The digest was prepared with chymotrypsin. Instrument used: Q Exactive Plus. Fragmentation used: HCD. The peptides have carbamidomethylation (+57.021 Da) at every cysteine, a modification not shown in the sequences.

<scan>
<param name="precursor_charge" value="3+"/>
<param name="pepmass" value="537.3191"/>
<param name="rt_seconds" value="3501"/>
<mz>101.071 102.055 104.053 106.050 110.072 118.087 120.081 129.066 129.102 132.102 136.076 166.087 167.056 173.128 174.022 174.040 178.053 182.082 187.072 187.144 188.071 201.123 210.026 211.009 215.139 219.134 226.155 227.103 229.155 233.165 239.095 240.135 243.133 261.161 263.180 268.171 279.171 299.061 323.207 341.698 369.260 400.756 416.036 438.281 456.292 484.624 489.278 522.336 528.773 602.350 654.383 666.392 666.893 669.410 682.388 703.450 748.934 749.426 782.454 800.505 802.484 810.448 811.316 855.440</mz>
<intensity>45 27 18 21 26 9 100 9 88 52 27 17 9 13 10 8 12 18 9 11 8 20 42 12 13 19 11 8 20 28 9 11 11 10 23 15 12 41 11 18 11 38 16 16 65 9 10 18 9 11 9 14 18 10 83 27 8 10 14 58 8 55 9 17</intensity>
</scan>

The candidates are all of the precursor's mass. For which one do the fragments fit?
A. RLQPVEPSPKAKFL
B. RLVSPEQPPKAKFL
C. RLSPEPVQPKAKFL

The peptide is RLVSPEQPPKAKFL (B).

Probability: 99%
Matched peaks: {"101.071": "imm. Q", "102.055": "imm. E", "120.081": "imm. F", "132.102": "y1", "226.155": "int(PK)", "227.103": "int(PE)", "261.161": "y2-H2O", "268.171": "b5-H2O++", "279.171": "y2", "323.207": "int(PPK)", "341.698": "b6++", "369.260": "b3", "400.756": "y7++", "438.281": "b4-H2O", "456.292": "b4", "602.350": "b11++", "666.392": "b12++", "666.893": "b12++ iso1", "669.410": "int(PPKAKF)", "682.388": "b6", "703.450": "y6", "782.454": "a7", "800.505": "y7", "810.448": "b7"}